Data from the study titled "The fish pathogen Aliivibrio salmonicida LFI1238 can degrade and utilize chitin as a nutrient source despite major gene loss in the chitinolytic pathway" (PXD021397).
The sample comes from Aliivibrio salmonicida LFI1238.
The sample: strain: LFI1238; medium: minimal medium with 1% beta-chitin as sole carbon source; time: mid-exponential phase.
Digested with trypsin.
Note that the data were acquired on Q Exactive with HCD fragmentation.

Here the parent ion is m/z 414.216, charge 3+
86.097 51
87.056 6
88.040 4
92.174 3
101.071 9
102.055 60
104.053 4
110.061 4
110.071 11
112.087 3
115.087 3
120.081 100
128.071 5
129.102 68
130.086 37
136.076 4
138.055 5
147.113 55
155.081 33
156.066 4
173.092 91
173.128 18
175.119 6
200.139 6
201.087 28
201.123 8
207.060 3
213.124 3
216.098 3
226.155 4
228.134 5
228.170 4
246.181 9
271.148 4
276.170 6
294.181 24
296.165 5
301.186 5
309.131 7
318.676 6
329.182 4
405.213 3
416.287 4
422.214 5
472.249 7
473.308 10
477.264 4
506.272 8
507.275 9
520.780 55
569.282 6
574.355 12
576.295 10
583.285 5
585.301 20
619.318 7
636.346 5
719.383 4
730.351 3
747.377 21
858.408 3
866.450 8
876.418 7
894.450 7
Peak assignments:
86.10,imm L/I
88.04,imm D
101.07,imm Q
102.06,imm E
112.09,imm R-NH3
120.08,imm F
129.10,y1-H2O
130.09,y1-NH3
147.11,y1
173.09,a2
173.13,int(SI-CO)
201.09,b2
201.12,int(SI)
276.17,y2-H2O
294.18,y2
405.21,y3-NH3
472.25,int(SIRD)
477.26,y7 2+
520.78,y8 2+
576.30,y9-H2O 2+
585.30,y9 2+
Proposed peptides:
#1 AESIRDFQFK (0.99)
Mods: none | Chemical formula: C56H85N15O17 | Calculated mass: 1239.6248 Da | Share of listed intensity explained: 70% | Backbone bonds with an ion: 5 of 9 | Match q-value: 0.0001 | From protein: DUF3010 domain-containing protein (VSAL_II0589, B6ERL0) | Location: 43-52 | Observed mass: 1239.626 Da
Probably mixed in: NGHLFVTGGIVK, charge 3, m/z 414.57; its peaks: y2 246.18, b3 309.13, y4 416.29, b4 422.21, y5 473.31, b5 569.28, y6 574.36